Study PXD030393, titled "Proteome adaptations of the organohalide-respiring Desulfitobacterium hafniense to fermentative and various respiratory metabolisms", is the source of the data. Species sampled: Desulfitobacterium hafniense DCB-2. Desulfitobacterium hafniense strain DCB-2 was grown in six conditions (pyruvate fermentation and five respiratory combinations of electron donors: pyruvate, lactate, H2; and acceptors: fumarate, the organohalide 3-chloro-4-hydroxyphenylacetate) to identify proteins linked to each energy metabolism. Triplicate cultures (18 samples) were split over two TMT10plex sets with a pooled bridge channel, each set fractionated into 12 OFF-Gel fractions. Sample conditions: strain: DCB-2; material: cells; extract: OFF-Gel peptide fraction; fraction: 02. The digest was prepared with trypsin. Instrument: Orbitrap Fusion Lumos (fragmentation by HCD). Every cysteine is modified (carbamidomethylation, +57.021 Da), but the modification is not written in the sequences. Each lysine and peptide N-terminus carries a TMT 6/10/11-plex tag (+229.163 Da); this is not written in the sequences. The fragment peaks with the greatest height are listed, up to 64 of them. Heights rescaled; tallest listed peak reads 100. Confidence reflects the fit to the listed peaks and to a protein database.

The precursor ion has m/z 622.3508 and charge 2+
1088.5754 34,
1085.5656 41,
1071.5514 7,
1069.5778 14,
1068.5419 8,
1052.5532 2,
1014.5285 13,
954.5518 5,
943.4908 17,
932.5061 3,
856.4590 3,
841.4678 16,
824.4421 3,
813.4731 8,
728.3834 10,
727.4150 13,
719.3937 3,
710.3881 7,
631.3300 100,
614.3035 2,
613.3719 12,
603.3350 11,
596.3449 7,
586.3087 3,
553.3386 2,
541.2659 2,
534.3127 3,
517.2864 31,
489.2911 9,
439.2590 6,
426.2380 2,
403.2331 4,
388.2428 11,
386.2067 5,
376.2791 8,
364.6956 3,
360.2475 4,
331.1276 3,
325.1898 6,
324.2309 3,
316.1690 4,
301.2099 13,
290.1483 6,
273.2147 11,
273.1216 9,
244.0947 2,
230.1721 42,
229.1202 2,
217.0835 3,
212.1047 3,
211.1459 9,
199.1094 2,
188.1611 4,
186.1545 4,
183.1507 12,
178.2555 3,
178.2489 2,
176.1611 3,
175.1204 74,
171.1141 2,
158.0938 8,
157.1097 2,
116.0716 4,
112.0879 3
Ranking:
1. ASENPLLDR | confident
Modifications: only the fixed ones
Chemical formula: C50[13C]4H91N14[15N]O18
Theoretical neutral mass: 1242.6771 Da
Precursor mass error: +8.0 ppm
Explained intensity: 76%
Bonds covered: 8 of 8
Observed mass: 1242.687 Da
Order not shown by the fragments: none
Labelled peaks: R-NH3 immonium = 112.0879 | y1-H2O+ = 157.1097 | y1-NH3+ = 158.0938 | y1+ = 175.1204 | internal-PL-CO = 183.1507 | internal-PL = 211.1459 | internal-NP = 212.1047 | internal-SE = 217.0835 | internal-LD = 229.1202 | tag ion = 230.1721 | internal-EN = 244.0947 | y2-NH3+ = 273.1216 | a1+ = 273.2147 | y2+ = 290.1483 | b1+ = 301.2099 | internal-PLL = 324.2309 | internal-NPL = 325.1898 | internal-SEN = 331.1276 | a2+ = 360.2475 | y3-NH3+ = 386.2067 | b2+ = 388.2428 | y3+ = 403.2331 | internal-PLLD = 439.2590 | a3+ = 489.2911 | b3+ = 517.2864 | y5-NH3+ = 596.3449 | a4+ = 603.3350 | y5+ = 613.3719 | b4-NH3+ = 614.3035 | b4+ = 631.3300 | y6-NH3+ = 710.3881 | y6+ = 727.4150 | b5+ = 728.3834 | a6+ = 813.4731 | b6-NH3+ = 824.4421 | b6+ = 841.4678 | y7+ = 856.4590 | y8+ = 943.4908 | b7+ = 954.5518 | b8-NH3+ = 1052.5532 | b8+ = 1069.5778